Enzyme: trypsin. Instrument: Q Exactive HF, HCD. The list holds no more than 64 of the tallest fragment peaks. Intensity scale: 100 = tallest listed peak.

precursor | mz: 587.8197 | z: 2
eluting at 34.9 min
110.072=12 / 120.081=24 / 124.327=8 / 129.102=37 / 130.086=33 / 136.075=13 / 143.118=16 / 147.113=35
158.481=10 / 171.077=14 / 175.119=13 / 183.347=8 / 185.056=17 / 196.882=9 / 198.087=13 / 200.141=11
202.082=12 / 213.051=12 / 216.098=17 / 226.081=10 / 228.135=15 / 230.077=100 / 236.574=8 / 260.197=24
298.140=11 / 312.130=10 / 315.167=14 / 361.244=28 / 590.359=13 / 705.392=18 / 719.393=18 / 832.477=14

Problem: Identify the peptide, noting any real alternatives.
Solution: DNLLEATTGIK (prob. 99%)

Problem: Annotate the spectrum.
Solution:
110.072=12 ? / 120.081=24 ? / 124.327=8 ? / 129.102=37 y1-H2O / 130.086=33 y1-NH3 / 136.075=13 ? / 143.118=16 ? / 147.113=35 y1
158.481=10 ? / 171.077=14 ? / 175.119=13 ? / 183.347=8 ? / 185.056=17 ? / 196.882=9 ? / 198.087=13 ? / 200.141=11 int(NL-CO)
202.082=12 a2 / 213.051=12 b2-NH3 / 216.098=17 ? / 226.081=10 ? / 228.135=15 int(NL) / 230.077=100 b2 / 236.574=8 ? / 260.197=24 y2
298.140=11 ? / 312.130=10 ? / 315.167=14 a3 / 361.244=28 ? / 590.359=13 ? / 705.392=18 ? / 719.393=18 y7 / 832.477=14 y8

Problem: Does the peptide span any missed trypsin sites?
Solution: It has none.

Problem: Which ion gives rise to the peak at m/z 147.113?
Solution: m/z 147.113 is due to y1, that is, the last residue (K), charge 1+.